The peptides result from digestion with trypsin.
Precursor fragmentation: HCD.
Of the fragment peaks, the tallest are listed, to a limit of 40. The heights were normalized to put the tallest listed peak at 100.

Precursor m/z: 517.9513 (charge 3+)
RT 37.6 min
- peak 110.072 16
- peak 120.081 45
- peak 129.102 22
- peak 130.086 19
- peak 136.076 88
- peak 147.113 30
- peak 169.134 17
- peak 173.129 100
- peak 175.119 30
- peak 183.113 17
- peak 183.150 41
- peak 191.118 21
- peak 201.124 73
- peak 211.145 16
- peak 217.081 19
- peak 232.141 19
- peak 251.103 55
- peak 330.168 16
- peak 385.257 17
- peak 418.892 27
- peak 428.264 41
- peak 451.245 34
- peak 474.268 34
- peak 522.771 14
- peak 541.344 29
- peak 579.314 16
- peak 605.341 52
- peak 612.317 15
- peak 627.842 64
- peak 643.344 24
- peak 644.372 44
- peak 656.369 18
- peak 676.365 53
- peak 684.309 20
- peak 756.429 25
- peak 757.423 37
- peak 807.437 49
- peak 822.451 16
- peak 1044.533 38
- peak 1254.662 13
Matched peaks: 147.113: y1, 1044.533: y9, 522.771: y9^2+, 579.314: y10^2+, 1254.662: y11, 627.842: y11^2+, 418.892: y11^3+, 676.365: y12^2+, 451.245: y12^3+, 201.124: b2, 129.102: y1-H2O, 130.086: y1-NH3, 183.113: b2-H2O, 173.129: a2
Candidate sequences:
1. SLPPLSDLARPEEK [good]
Modifications: none
Chemical formula: C68H114N18O23
Calculated mass: 1550.8304 Da
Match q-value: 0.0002
Measured neutral mass: 1550.832 Da
Stretches of unproven order: S1-L2, S6-E13